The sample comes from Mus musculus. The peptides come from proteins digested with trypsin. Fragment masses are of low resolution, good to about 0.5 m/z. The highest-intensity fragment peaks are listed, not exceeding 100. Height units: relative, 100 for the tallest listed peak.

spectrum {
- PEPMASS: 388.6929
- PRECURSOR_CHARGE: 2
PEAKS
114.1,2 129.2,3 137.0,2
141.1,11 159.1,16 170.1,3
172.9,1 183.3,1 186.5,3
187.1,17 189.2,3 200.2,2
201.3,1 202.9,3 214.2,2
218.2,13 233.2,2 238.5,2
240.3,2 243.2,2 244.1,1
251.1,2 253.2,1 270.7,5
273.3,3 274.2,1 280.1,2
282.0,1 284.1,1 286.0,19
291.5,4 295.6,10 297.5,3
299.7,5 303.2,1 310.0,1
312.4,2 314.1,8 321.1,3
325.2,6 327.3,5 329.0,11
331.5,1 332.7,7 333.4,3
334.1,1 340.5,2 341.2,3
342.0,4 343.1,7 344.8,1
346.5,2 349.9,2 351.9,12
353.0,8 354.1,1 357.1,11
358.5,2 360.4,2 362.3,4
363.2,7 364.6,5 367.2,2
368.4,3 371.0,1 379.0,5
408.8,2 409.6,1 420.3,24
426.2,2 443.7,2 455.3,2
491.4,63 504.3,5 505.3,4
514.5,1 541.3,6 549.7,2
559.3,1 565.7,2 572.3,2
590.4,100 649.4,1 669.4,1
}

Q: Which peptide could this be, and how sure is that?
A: {"GEVASDAK": "99%"}

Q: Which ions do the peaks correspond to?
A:
129.2  y1-H2O
159.1  a2
187.1  b2
200.2  y2-H2O
218.2  y2
286.0  b3
295.6  y6++
333.4  y3
357.1  b4
420.3  y4
426.2  b5-H2O
491.4  y5
541.3  b6-H2O
572.3  y6-H2O
590.4  y6